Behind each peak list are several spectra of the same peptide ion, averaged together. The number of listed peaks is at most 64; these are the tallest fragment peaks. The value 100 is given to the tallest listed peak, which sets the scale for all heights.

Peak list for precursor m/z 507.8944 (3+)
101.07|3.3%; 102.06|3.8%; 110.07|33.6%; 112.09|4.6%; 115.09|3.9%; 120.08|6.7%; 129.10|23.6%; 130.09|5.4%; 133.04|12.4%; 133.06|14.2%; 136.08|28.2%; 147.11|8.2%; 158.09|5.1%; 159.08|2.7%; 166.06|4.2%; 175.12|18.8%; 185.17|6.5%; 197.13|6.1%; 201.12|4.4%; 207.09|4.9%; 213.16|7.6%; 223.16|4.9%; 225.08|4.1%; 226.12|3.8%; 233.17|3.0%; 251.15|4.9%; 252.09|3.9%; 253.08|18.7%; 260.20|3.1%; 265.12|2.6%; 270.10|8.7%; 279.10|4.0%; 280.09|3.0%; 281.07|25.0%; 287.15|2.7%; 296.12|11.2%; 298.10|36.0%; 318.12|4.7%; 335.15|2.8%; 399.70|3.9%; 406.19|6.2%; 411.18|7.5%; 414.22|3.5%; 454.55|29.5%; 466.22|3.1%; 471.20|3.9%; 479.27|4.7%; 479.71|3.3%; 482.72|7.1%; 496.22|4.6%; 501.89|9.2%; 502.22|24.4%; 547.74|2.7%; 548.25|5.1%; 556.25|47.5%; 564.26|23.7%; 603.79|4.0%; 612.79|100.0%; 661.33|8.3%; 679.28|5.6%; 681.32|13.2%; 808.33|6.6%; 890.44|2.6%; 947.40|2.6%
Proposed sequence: C[Carbamidomethyl]HLFREDGTAC[Carbamidomethyl]R (confident)
Modifications: carbamidomethylation on C1 and carbamidomethylation on C11 | Explained intensity: 66% | Bonds covered: 10 of 11 | Protein: Maltose/maltodextrin import ATP-binding protein MalK (malK, P68187) | Location: 352-363 | Protein's organism: Escherichia coli
Ions assigned:
101.07|3.3% = none; 102.06|3.8% = imm(E); 110.07|33.6% = imm(H); 112.09|4.6% = imm(R-NH3); 115.09|3.9% = none; 120.08|6.7% = imm(F); 129.10|23.6% = none; 130.09|5.4% = none; 133.04|12.4% = a1; 133.06|14.2% = none; 136.08|28.2% = none; 147.11|8.2% = none; 158.09|5.1% = y1-NH3; 159.08|2.7% = internal GT; 166.06|4.2% = none; 175.12|18.8% = y1; 185.17|6.5% = none; 197.13|6.1% = none; 201.12|4.4% = none; 207.09|4.9% = none; 213.16|7.6% = none; 223.16|4.9% = internal HL-CO; 225.08|4.1% = none; 226.12|3.8% = none; 233.17|3.0% = none; 251.15|4.9% = internal HL; 252.09|3.9% = none; 253.08|18.7% = none; 260.20|3.1% = none; 265.12|2.6% = none; 270.10|8.7% = a2; 279.10|4.0% = none; 280.09|3.0% = b2-H2O; 281.07|25.0% = none; 287.15|2.7% = none; 296.12|11.2% = none; 298.10|36.0% = b2; 318.12|4.7% = y2-NH3; 335.15|2.8% = y2; 399.70|3.9% = none; 406.19|6.2% = y3; 411.18|7.5% = b3; 414.22|3.5% = none; 454.55|29.5% = y11³⁺; 466.22|3.1% = none; 471.20|3.9% = b7-NH3²⁺; 479.27|4.7% = none; 479.71|3.3% = b7²⁺; 482.72|7.1% = y8²⁺; 496.22|4.6% = none; 501.89|9.2% = precursor-H2O³⁺; 502.22|24.4% = precursor-NH3³⁺; 547.74|2.7% = y9-NH3²⁺; 548.25|5.1% = internal FRED; 556.25|47.5% = y9²⁺; 564.26|23.7% = y5; 603.79|4.0% = y10-H2O²⁺; 612.79|100.0% = y10²⁺; 661.33|8.3% = none; 679.28|5.6% = y6; 681.32|13.2% = y11²⁺; 808.33|6.6% = y7; 890.44|2.6% = none; 947.40|2.6% = y8-NH3

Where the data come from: Sample source (organism): Escherichia coli. Fragmentation | HCD.